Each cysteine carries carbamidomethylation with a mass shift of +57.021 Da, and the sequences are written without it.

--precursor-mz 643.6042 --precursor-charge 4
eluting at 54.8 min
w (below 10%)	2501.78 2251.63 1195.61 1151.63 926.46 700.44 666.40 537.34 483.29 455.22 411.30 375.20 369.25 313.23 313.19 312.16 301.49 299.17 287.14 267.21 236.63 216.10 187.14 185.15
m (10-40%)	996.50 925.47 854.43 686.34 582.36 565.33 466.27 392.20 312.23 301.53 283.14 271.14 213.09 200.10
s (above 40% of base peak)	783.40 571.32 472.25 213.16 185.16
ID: VLVVGNPANTNALIAQAAAPDVPAER [0.99]
Elemental formula: C112H187N33O36
Calculated mass: 2570.3816 Da
Precursor mass error: +2.3 ppm
From protein: Malate dehydrogenase (mdh, A0ABY6IAB7)
Precursor neutral mass: 2570.388 Da
Fragment matches: y3 375.20, y4 472.25, y4 2+ 236.63, y5 571.32, y6 686.34, y7 783.40, y7 2+ 392.20, y8 854.43, y9 925.47, y10 996.50, y12 1195.61, b2 213.16, b3 312.23, b4 411.30, b6 582.36, y2-NH3 287.14, y4-NH3 455.22, b6-NH3 565.33, a2 185.16, AQ internal 200.10, PD internal 213.09, NT internal 216.10, VGN internal 271.14, NPA internal 283.14, NAL internal 299.17, PDV internal 312.16, IAQ internal 313.19, LVVG internal 369.25

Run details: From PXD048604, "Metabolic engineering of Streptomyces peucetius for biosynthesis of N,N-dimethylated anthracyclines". Material from Streptomyces peucetius subsp. caesius was analysed. The protease used was trypsin. Fragment spectra were generated by HCD and measured on Q Exactive HF.